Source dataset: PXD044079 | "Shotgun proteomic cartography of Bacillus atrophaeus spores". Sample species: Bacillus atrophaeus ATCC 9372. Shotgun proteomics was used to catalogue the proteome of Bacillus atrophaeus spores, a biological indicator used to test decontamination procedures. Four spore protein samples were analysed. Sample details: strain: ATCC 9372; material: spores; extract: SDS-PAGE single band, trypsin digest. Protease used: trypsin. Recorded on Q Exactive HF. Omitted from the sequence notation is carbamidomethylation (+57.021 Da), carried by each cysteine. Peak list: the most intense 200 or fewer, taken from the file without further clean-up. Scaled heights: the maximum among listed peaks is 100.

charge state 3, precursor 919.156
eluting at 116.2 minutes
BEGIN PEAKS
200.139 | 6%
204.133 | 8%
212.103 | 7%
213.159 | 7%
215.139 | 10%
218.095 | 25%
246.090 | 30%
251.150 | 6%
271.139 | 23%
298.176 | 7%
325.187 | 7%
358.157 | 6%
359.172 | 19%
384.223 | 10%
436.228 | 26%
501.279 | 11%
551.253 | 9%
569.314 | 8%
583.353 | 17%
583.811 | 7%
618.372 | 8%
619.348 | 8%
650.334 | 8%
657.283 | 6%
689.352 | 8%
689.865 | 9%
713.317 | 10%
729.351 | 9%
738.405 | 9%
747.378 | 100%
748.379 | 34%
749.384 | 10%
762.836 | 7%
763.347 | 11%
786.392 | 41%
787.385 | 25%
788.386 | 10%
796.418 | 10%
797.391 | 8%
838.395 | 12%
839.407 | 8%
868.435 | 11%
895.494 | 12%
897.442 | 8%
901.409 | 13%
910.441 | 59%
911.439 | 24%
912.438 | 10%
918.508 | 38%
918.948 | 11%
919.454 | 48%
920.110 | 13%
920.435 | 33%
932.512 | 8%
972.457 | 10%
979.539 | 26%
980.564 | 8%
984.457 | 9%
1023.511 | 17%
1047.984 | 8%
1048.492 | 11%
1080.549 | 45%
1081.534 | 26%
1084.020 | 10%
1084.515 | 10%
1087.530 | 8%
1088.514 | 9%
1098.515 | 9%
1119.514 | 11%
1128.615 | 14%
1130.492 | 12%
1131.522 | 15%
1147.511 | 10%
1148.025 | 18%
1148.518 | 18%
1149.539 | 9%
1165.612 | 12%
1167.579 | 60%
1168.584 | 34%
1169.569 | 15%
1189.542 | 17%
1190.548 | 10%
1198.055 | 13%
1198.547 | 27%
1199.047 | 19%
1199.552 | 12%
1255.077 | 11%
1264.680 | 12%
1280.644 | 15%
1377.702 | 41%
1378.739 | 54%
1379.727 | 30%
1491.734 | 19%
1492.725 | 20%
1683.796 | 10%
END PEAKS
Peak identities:
436.228 → y3
551.253 → y4
650.334 → y5
747.378 → y6
910.441 → y7
1023.511 → y8
1080.549 → y9
1167.579 → y10
1280.644 → y11
1377.702 → y12
689.352 → y12 2+
1491.734 → y13
271.139 → b3
384.223 → b4
583.353 → b6
979.539 → b10
1165.612 → b11
1264.680 → b12
1378.739 → b13
689.865 → b13 2+
738.405 → b14 2+
729.351 → y6-H2O
1149.539 → y10-H2O
787.385 → y14-NH3 2+
200.139 → internal KA
212.103 → internal NP
213.159 → internal VL
298.176 → internal PLS
325.187 → internal NPL
748.379 → y6 isotope
749.384 → y6 2nd isotope
911.439 → y7 isotope
912.438 → y7 2nd isotope
1168.584 → y10 isotope
1492.725 → y13 isotope
Assignment: NGVLKAPIEGWVNPLSGLYPVDFNR (prob. 99%)
Modifications: none | Formula: C128H195N33O35 | Theoretical neutral mass: 2754.4493 Da | Matched intensity: 48% | Bonds covered: 16 of 24 | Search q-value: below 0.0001 | From protein: Inner spore coat protein (BATR1942_18400, A0ABM5M311) | Protein's organism: Bacillus atrophaeus | Residues the ladder does not order: N1-V3, K5-A6, P7-G10, F23-R25